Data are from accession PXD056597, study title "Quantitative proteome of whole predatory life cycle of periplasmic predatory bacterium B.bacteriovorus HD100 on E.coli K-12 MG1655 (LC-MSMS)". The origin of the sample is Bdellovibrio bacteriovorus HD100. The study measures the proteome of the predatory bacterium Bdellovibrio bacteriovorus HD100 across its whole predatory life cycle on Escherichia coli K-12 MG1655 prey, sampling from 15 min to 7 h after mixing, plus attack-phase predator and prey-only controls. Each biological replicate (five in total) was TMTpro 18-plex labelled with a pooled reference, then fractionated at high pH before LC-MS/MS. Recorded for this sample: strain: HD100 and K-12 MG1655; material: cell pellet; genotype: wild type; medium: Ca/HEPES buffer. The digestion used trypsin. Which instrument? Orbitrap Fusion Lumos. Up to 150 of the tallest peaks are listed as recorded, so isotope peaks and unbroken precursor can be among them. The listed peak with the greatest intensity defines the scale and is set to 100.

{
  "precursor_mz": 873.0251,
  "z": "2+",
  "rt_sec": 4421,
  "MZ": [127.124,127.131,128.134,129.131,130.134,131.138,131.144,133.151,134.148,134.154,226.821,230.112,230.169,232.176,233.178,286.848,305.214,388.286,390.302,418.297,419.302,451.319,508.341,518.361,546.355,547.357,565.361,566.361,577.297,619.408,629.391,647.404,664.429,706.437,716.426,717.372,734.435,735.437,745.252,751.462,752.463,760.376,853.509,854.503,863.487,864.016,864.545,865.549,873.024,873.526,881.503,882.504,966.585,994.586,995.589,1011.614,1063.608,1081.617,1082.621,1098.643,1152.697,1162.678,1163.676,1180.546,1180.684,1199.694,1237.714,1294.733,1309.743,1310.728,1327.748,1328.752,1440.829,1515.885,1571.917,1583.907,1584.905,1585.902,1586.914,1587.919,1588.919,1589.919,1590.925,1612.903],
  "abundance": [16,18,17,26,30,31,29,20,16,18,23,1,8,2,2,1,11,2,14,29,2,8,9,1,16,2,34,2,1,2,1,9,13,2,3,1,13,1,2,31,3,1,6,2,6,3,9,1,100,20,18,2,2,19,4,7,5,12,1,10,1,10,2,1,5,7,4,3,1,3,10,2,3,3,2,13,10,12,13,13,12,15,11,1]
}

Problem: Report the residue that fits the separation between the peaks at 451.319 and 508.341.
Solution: gap=57.022; residue=glycine (G); residue mass=57.021

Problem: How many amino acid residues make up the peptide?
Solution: The peptide is 11 residues long.

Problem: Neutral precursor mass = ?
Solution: 1744.036 Da, found by subtracting 1.00728 from the m/z and multiplying the difference by 2.

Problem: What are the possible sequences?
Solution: [TMTpro]-IQTSFISVGGK[TMTpro]
Confidence: very strong

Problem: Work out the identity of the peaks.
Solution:
ion	m/z
tag reporter	127.124
tag reporter	127.131
tag reporter	128.134
tag reporter	129.131
tag reporter	130.134
tag reporter	131.138
tag reporter	131.144
tag reporter	133.151
tag reporter	134.148
tag reporter	134.154
QT internal	230.112
whole tag	305.214
a1	390.302
b1	418.297
b1 13C	419.302
y1	451.319
y2	508.341
a2	518.361
b2	546.355
b2 13C	547.357
y3	565.361
y3 13C	566.361
a3	619.408
b3-H2O	629.391
b3	647.404
y4	664.429
a4	706.437
b4-H2O	716.426
b4	734.435
b4 13C	735.437
y5	751.462
y5 13C	752.463
a5	853.509
b5-H2O	863.487
precursor-H2O 2+	864.016
y6	864.545
y6 13C	865.549
precursor 2+	873.024
precursor 2+ 13C	873.526
b5	881.503
b5 13C	882.504
a6	966.585
b6	994.586
b6 13C	995.589
y7	1011.614
b7-H2O	1063.608
b7	1081.617
b7 13C	1082.621
y8	1098.643
a8	1152.697
b8-H2O	1162.678
b8-H2O 13C	1163.676
b8	1180.684
y9	1199.694
b9	1237.714
b10	1294.733
y10-H2O	1309.743
y10-NH3	1310.728
y10	1327.748
y10 13C	1328.752

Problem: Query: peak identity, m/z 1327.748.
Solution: m/z 1327.748 is y10: the last 10 residues (QTSFISVGGK), charge 1+.

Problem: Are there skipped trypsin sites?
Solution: Missed sites: 0.

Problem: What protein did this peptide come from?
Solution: Putative membrane protein (yvqG, Q6MHB4), residues 206 to 216.

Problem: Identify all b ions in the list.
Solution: b1, b2, b3, b4, b5, b6, b7, b8, b9 and b10.